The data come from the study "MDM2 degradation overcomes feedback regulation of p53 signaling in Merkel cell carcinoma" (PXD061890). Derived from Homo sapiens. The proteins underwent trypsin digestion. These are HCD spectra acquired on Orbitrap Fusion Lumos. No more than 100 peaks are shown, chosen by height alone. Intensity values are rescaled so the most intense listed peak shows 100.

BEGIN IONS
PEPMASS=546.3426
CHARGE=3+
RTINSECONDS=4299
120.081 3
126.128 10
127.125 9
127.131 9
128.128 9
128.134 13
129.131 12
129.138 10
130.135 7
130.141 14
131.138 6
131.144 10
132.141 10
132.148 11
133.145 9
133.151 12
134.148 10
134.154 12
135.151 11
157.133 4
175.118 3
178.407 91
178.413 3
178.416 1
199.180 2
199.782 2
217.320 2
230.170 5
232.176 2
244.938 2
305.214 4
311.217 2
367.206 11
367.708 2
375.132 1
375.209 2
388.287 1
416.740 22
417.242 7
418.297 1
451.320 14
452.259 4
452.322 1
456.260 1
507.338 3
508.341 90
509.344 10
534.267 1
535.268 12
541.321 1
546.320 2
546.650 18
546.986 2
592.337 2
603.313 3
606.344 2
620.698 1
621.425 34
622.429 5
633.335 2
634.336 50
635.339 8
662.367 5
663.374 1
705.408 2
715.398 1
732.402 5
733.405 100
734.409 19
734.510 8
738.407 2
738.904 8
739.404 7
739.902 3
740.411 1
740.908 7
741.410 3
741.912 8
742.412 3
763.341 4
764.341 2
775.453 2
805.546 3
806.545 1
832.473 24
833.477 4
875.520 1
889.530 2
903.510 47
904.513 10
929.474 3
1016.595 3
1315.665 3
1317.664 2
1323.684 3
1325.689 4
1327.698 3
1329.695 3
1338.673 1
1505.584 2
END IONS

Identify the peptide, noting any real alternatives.
[TMTpro]-DDVVVAILGK[TMTpro] (near certain, 99%)

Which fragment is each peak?
mz,ion
451.320,y1
508.341,y2
621.425,y3
311.217,y3^2+
734.510,y4
805.546,y5
535.268,b2
634.336,b3
733.405,b4
832.473,b5
903.510,b6
1016.595,b7
715.398,b4-18
606.344,a3
705.408,a4
875.520,a6
305.214,intact tag
126.128,tag reporter
127.125,tag reporter
127.131,tag reporter
128.128,tag reporter
128.134,tag reporter
129.131,tag reporter
129.138,tag reporter
130.135,tag reporter
130.141,tag reporter
131.138,tag reporter
131.144,tag reporter
132.141,tag reporter
132.148,tag reporter
133.145,tag reporter
133.151,tag reporter
134.148,tag reporter
134.154,tag reporter
135.151,tag reporter
452.322,y1 iso1
509.344,y2 iso1
622.429,y3 iso1
635.339,b3 iso1
734.409,b4 iso1
806.545,y5 iso1
833.477,b5 iso1
904.513,b6 iso1

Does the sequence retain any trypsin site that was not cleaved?
None.

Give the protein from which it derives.
Voltage-gated inwardly rectifying potassium channel KCNH6 (KCNH6, Q9H252), residues 644 to 653.

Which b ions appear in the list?
b2, b3, b4, b5, b6 and b7.

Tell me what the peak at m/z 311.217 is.
For m/z 311.217, the assignment is y3^2+: the last 3 residues (LGK), charge 2+.